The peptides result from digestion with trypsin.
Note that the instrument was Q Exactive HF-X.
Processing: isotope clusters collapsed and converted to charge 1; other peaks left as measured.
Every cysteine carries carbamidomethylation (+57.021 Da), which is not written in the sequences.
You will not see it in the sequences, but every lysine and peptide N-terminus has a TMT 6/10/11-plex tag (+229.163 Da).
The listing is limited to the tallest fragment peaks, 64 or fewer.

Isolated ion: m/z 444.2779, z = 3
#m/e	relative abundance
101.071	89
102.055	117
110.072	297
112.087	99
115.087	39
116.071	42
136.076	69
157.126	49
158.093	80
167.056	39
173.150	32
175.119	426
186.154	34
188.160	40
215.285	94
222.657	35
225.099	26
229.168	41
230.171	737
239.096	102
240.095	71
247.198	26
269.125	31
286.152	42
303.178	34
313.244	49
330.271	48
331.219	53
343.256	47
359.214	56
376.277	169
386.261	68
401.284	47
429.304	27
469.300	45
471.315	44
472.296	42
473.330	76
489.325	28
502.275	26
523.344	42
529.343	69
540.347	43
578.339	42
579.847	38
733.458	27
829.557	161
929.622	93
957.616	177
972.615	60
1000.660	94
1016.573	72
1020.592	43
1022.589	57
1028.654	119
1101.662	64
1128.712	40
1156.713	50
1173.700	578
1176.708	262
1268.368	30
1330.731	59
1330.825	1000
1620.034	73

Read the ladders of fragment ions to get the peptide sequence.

With m/z 444.2779 and charge 3+, the precursor has a neutral mass of 1329.812 Da.

y-ion ladder, read starting at the C-terminus, from H2O plus a proton (19.018):
y1 175.119: +156.101 = R
y2 303.178: +128.059 = Q
y4 502.275: +199.097 = a mass that would fit A + Q
y6 972.615: +470.340 = a mass that would fit K(+229.16) + L/I
Delta mass, final y ion to intact peptide (MH+): 358.20 = E with the terminal +229.16

Reading from the N-terminal end, the b series starts at a proton (1.007):
b1 359.214: +358.207 = E with the terminal +229.16
b2 472.296: +113.082 = L/I
b3 829.557: +357.261 = K(+229.16)
b4 957.616: +128.059 = Q
b5 1028.654: +71.038 = A
b6 1156.713: +128.059 = Q
From the final b ion to the full peptide (MH+, water subtracted): 156.10 = R

The match is ELKQAQR (calculated mass 1329.813 Da). Telling L from I takes more than these masses.

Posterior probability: 0.99
Peak annotations: 1330.83 [precursor] | 230.17 [cleaved tag] | 175.12 [y1] | 957.62 [b4] | 829.56 [b3] | 1028.65 [b5] | 102.06 [Imm-E] | 112.09 [Imm-R-NH3] | 1000.66 [a5] | 929.62 [a4] | 101.07 [Imm-Q] | 158.09 [y1-NH3] | 972.62 [y6] | 359.21 [b1] | 331.22 [a1] | 1156.71 [b6] | 472.30 [b2] | 286.15 [y2-NH3] | 1128.71 [a6] | 303.18 [y2] | 502.28 [y4]